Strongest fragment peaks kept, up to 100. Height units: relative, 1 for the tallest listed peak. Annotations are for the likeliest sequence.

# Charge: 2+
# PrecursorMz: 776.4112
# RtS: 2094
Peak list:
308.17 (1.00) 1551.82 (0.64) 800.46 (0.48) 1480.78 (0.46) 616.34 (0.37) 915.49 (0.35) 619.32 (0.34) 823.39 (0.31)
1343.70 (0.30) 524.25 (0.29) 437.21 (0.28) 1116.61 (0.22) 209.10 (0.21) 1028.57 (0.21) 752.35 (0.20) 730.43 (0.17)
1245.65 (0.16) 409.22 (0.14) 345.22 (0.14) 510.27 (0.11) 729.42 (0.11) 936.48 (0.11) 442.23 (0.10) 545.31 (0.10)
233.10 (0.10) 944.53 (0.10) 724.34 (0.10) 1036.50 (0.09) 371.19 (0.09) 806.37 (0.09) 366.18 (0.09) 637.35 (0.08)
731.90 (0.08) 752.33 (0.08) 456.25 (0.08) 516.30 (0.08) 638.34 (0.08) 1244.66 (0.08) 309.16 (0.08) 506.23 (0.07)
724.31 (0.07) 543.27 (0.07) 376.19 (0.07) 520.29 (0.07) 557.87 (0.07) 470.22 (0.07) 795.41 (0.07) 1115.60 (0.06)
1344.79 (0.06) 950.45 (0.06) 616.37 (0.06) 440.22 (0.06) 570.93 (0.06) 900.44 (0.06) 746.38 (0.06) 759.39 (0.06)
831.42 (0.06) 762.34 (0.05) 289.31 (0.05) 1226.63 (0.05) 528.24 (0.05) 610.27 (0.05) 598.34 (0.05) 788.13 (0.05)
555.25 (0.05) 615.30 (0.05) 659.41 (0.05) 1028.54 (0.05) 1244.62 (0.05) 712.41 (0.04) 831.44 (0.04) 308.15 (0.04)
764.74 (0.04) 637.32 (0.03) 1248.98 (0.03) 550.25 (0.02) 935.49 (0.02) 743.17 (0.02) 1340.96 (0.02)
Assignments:
209.10  b2
308.17  b3
345.22  y3
366.18  internal HVE
371.19  internal DAIA
409.22  a4
437.21  b4
456.25  y4-H2O
506.23  b5-H2O
524.25  b5
545.31  y5
598.34  y6-H2O
616.34  y6
619.32  b6-H2O
637.32  b6
712.41  y7-NH3
729.42  y7
731.90  y14-H2O++
752.35  b7
800.46  y8
823.39  b8
915.49  y9
936.48  b9
1028.57  y10
1115.60  y11
1226.63  y12-H2O
1244.66  y12
1343.70  y13
1480.78  y14
1551.82  prec
Putative peptide: AHVESIDAIAAEAVR (prob. 99%)
PTMs: none | Elemental formula: C66H110N20O23 | Matched intensity: 67% | Backbone bonds with an ion: 11 of 14 | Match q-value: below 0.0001 | From protein: tRNA N6-adenosine threonylcarbamoyltransferase (tsaD, Q9ABZ9) | Taxon: Caulobacter vibrioides

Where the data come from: Origin (species): Caulobacter vibrioides NA1000. Digestion: trypsin. Tandem mass spectra were obtained on timsTOF Pro.